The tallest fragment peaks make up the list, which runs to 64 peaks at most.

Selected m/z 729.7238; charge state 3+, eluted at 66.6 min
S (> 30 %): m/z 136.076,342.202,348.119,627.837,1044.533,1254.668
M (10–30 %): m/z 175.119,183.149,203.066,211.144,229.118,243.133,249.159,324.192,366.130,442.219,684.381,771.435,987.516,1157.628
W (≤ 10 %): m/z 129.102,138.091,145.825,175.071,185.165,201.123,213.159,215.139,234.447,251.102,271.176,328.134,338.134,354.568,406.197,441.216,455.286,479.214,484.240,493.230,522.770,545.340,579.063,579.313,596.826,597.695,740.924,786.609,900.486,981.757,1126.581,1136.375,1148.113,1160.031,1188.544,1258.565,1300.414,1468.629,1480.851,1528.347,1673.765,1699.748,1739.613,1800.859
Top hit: DSYIEVLLPLGSEPELREK [0.99]
Elemental formula: C98H159N23O33
Error: +1.1 ppm
Intensity explained: 80%
Cleavages seen: 12 of 18
Protein match: Acyl-coenzyme A thioesterase 9, mitochondrial (ACOT9, Q9Y305)
Protein's organism: Homo sapiens
Observed mass: 2186.150 Da
Residues whose order the peaks leave open: D1-S2, E5-V6, P14-E15, L16-K19
Fragment ions:
y1-H2O	129.10
immonium Y	136.08
a2	175.07
internal-LP-CO	183.15
internal-VL-CO	185.17
internal-EV-CO	201.12
b2	203.07
internal-LP	211.14
internal-VL	213.16
internal-IE-CO	215.14
internal-EV	229.12
internal-IE	243.13
internal-SY	251.10
internal-IEV-H2O	324.19
a3	338.13
internal-IEV	342.20
b3-H2O	348.12
b3	366.13
internal-YIE	406.20
internal-IEVL	455.29
b4	479.21
internal-PLGSE	484.24
internal-SYIE	493.23
y9^2	522.77
y4	545.34
y10^2	579.31
y11^2	627.84
y12^2	684.38
y13^2	740.92
y6	771.44
y7	900.49
y8	987.52
y9	1044.53
y10	1157.63
y11	1254.67
y13	1480.85

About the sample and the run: This one is from Homo sapiens. Sample conditions: clinical group: histologically normal; time: fetal; material: ovary; extract: basic reversed-phase peptide fractionation; method: basic reversed-phase fractionation, LTQ Orbitrap Elite; fraction: 20. Proteins were cut into peptides with trypsin. Fragmentation was carried out by HCD.